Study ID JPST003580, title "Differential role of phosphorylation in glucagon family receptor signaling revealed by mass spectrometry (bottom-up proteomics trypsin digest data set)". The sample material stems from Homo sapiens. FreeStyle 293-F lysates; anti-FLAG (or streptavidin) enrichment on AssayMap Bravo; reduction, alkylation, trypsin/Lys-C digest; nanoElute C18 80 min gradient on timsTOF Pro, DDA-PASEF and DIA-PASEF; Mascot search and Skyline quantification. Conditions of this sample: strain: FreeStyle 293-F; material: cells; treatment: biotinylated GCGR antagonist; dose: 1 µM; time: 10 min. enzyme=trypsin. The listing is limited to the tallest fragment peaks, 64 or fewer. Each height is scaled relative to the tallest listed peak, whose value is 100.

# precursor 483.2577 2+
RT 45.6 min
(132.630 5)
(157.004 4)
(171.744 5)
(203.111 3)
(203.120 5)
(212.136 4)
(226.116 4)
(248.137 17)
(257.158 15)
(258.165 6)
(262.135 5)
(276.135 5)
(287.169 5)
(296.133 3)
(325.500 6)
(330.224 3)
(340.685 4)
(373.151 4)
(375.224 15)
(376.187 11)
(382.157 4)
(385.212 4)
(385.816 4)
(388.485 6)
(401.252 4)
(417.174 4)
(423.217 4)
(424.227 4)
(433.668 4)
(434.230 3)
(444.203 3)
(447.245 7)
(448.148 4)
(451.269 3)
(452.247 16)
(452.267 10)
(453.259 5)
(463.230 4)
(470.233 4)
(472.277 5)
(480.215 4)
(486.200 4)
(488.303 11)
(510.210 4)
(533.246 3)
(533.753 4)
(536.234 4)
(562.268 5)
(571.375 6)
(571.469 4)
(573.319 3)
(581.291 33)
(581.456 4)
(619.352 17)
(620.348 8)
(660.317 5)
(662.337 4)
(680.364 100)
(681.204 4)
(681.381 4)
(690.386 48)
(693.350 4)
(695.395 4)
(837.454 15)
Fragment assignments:
262.135  y2
375.224  y3
488.303  y4
619.352  y5
690.386  y6
837.454  y7
276.135  b2
248.137  a2
Suggested sequence: [+57.0215]-AFAMIIDK, 85%
Chemical formula: C44H72N10O12S; Calculated mass: 964.5052 Da; Mass error: -4.5 ppm; Intensity explained: 25%; Backbone bonds with an ion: 6 of 7; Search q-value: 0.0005